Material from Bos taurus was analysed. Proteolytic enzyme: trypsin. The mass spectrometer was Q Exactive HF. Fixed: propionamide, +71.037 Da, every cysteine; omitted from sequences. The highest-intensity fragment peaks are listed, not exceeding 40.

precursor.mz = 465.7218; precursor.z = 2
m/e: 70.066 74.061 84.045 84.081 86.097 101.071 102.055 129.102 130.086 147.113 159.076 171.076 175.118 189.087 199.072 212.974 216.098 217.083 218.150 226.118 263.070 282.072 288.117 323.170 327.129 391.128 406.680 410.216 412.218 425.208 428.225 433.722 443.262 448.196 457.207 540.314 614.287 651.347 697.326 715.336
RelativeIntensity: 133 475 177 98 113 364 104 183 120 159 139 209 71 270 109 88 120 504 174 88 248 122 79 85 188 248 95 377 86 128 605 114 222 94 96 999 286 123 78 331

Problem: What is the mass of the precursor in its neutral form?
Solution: Multiplying (m/z − 1.00728) by 2 gives a neutral mass of 929.429 Da.

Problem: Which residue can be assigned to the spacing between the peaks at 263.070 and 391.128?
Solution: The interval measures 128.058 and matches glutamine (Q), residue mass 128.059.

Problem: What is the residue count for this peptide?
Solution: Residues: 8.

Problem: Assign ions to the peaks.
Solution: immonium P 70.066; immonium Q-NH3 84.045; immonium K-NH3 84.081; immonium Q 101.071; y1-H2O 129.102; y1-NH3 130.086; y1 147.113; b2-CH4SO 199.072; y2 218.150; b2 263.070; internal QPP 323.170; b3-CH4SO 327.129; b3 391.128; p-CH4SO 2+ 433.722; y4 443.262; p-NH3 2+ 457.207; y5 540.314; y6-NH3 651.347

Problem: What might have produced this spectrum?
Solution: M(+15.99)DQPPQAK
Posterior probability: 0.99

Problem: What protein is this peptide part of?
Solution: Heat shock 70 kDa protein 4 (HSPA4, E1BBY7), residues 561 to 568.

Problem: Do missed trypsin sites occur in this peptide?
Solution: Zero missed sites.